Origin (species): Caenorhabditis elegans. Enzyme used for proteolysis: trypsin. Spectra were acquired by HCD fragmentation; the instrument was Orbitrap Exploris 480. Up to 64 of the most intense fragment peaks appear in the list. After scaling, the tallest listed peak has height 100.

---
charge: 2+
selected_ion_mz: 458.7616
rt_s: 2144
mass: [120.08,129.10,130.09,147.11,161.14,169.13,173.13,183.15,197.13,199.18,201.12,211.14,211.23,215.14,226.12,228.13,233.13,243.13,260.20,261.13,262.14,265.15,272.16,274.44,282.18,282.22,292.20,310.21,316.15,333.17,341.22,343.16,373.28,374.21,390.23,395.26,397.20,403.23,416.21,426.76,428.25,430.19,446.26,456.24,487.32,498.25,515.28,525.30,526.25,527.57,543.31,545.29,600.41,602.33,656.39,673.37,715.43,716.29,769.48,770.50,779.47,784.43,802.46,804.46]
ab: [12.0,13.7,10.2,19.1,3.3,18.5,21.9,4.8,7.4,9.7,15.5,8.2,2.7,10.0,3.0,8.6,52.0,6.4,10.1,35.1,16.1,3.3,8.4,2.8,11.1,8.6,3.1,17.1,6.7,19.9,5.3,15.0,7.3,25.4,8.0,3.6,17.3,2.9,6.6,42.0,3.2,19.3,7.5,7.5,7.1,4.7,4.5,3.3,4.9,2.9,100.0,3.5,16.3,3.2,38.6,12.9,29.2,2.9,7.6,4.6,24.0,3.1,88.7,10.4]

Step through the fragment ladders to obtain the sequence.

Given a precursor m/z of 458.7616 and a charge of 2+, the neutral mass equals 915.509 Da.

Series: y; read from: C-terminus; start: water plus a proton (19.018):
y1 147.11: +128.09 = K
y2 262.14: +115.03 = D
y3 333.17: +71.03 = A
y4 446.26: +113.09 = L/I
y5 543.31: +97.05 = P
y6 656.39: +113.08 = L/I
y7 769.48: +113.09 = L/I
Last y ion to MH+: 147.04 = M(+15.99)

From the N-terminus, the b series, with one proton (1.007) as its origin:
b2 261.13: +260.12 = maybe L/I + M(+15.99), or P + Y; order not shown
b3 374.21: +113.08 = L/I

Spectrum assigned to M[Oxidation]LLPLADK (calc. 915.510 Da). Telling L from I takes more than these masses.

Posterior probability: 99%
What each peak is:
- 147.11: y1
- 262.14: y2
- 333.17: y3
- 446.26: y4
- 543.31: y5
- 272.16: y5^2
- 656.39: y6
- 769.48: y7
- 261.13: b2
- 374.21: b3
- 129.10: y1-H2O
- 130.09: y1-NH3
- 316.15: y3-NH3
- 428.25: y4-H2O
- 525.30: y5-H2O
- 197.13: b2-CH4SO
- 310.21: b3-CH4SO
- 233.13: a2
- 426.76: prec-CH4SO^2
- 282.18: int PLA
- 395.26: int LPLA
- 397.20: int PLAD